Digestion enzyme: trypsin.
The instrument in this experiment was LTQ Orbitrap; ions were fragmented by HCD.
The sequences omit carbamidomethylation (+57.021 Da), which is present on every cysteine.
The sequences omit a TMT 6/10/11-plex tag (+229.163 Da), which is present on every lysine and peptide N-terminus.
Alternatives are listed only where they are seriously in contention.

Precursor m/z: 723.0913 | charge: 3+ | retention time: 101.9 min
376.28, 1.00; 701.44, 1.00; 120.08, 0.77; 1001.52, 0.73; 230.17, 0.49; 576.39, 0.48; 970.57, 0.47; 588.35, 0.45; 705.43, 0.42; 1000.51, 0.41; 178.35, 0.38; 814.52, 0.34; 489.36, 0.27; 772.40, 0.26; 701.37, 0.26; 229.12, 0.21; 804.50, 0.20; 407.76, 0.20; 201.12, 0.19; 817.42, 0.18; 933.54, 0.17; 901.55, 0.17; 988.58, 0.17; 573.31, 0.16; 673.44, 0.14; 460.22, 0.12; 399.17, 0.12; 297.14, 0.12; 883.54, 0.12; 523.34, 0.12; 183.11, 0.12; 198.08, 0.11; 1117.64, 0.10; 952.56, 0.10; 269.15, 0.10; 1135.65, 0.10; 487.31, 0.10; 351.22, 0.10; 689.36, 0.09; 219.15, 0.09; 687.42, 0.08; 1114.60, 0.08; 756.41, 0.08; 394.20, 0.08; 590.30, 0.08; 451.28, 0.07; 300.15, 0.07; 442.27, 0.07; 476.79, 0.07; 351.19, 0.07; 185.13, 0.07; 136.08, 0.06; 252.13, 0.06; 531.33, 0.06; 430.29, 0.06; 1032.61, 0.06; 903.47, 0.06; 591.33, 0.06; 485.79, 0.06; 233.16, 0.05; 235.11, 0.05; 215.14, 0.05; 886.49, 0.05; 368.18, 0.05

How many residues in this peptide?
Number of residues: 16.

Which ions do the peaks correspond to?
{"y(1)": 376.28, "y(2)": 489.36, "y(3)": 576.39, "y(4)": 705.43, "y(5)": 804.50, "y(6)": 933.54, "y(7)": 1032.61, "b(2)": 430.29, "b(3)": 531.33, "b(4)": 588.35, "b(5)": 701.44, "b(6)": 814.52, "b(7)": 901.55, "b(8)": 988.58, "b(9)": 1135.65, "y(4)-H2O": 687.42, "b(7)-H2O": 883.54, "b(8)-H2O": 970.57, "b(9)-H2O": 1117.64, "a(5)": 673.44, "internal LS-H2O": 183.11, "internal LS": 201.12, "internal LT": 215.14, "internal VE": 229.12, "internal SF": 235.11, "F immonium": 120.08, "tag ion": 230.17}

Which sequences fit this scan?
SLTGLLSSFVEVESIK
Match confidence: very strong, 99%
Next best: none

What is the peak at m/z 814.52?
m/z 814.52: b(6), the first 6 residues (SLTGLL), charge 1+.

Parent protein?
E3 ubiquitin-protein ligase UBR4 (UBR4, Q5T4S7, Homo sapiens), residues 4240 to 4255 (shared; other genes: 1).

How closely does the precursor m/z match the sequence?
Against the calculated m/z of 723.0924, the error is -1.5 ppm.